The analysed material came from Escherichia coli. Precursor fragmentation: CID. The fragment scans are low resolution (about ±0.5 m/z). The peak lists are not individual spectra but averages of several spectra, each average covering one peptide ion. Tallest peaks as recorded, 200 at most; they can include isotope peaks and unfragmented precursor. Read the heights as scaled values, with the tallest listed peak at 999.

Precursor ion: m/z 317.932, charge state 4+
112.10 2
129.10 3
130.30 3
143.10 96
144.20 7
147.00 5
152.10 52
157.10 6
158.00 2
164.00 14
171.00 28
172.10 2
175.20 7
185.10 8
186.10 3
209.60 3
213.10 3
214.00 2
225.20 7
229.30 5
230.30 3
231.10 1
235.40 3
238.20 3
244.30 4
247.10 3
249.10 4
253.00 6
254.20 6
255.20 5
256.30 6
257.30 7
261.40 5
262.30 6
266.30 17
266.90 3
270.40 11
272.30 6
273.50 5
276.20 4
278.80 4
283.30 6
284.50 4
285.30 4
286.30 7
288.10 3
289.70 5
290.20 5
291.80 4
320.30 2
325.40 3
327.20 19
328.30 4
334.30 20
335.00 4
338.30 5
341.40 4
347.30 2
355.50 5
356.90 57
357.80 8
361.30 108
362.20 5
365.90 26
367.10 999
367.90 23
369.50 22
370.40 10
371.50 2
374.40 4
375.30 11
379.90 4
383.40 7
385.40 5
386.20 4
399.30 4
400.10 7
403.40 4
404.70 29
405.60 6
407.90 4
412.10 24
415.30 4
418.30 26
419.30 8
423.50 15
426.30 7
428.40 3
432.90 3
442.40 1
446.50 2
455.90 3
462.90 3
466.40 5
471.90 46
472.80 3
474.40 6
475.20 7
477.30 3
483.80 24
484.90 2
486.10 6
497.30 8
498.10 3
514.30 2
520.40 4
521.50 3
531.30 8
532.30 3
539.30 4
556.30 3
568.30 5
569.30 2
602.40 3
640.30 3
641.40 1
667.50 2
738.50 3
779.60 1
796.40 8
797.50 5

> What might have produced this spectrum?
GIRPDQALDRK (confident, 99%)

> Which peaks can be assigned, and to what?
y2++ 152.10, y3 418.30, y6++ 365.90, y8++ 471.90, y9+++ 367.10, y10+++ 404.70, b2 171.00, b9++ 483.80, y6-H2O++ 356.90, a2 143.10, y3 isotope 419.30

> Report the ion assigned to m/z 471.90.
The ion y8++ accounts for m/z 471.90: the last 8 residues (PDQALDRK), charge 2+.

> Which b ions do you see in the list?
b2 and b9.